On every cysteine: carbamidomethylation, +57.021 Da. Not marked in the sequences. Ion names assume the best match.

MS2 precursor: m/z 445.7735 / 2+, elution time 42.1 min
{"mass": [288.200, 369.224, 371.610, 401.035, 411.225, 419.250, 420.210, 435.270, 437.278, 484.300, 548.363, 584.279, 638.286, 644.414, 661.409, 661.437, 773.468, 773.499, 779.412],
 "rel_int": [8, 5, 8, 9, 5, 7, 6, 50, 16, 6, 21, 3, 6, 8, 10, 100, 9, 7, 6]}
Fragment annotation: {"288.200": "y2 +LR", "435.270": "y3 +F", "548.363": "y4 +L", "661.437": "y5 +L", "644.414": "y5-NH3"}
ID: TQLLFLR
Certainty: high, 98%
Modified residues: none | Formula: C42H71N11O10 | Theoretical neutral mass: 889.5385 Da | Bonds covered: 4 of 6 | Protein's organism: Caulobacter vibrioides | Neutral mass: 889.532 Da | Termini: one end was not made by the enzyme

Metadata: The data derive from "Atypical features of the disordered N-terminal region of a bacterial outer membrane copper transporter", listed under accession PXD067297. Taxonomy: Caulobacter vibrioides NA1000. Sample details: strain: NA1000; medium: PYE. Digested with trypsin. Instrument of acquisition: timsTOF Pro.